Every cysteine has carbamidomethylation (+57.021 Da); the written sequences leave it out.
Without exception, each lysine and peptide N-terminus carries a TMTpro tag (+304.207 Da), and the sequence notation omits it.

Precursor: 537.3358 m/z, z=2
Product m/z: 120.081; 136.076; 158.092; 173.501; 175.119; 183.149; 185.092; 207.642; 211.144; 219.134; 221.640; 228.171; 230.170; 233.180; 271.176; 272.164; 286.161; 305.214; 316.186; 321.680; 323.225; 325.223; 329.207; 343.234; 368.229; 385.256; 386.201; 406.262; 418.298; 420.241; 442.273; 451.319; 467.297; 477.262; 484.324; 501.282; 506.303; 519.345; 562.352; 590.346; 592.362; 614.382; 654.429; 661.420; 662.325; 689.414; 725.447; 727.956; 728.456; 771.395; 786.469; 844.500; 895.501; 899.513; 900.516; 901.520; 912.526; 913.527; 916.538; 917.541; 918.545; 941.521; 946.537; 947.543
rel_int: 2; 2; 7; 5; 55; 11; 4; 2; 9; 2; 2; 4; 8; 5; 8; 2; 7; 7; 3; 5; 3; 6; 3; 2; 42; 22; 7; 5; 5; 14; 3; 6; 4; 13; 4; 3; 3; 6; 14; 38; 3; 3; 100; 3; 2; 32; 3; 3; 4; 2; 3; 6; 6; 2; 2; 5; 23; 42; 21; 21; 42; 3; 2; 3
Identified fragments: y1 175.119, y3 385.256, y4 484.324, y6 654.429, b1 420.241, b2 477.262, b3 590.346, b4 689.414, b5 786.469, y1-17 158.092, y2-17 271.176, y3-17 368.229, y4-17 467.297, a3 562.352, a4 661.420, int PL-28 183.149, int PL 211.144, cleaved tag 305.214
Leading candidate: DGIVPLR, 85%; DGLVPLR, 15%
I/L variants: identical fragment masses.
Mods: only the fixed ones; Theoretical neutral mass: 1072.6565 Da; Precursor error: +0.5 ppm; Explained intensity: 56%

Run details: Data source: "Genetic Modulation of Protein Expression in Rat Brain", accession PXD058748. The sample under study is from Rattus norvegicus. Recorded for this sample: material: whole brain. The proteins had been digested by trypsin. These are HCD spectra acquired on Orbitrap Fusion.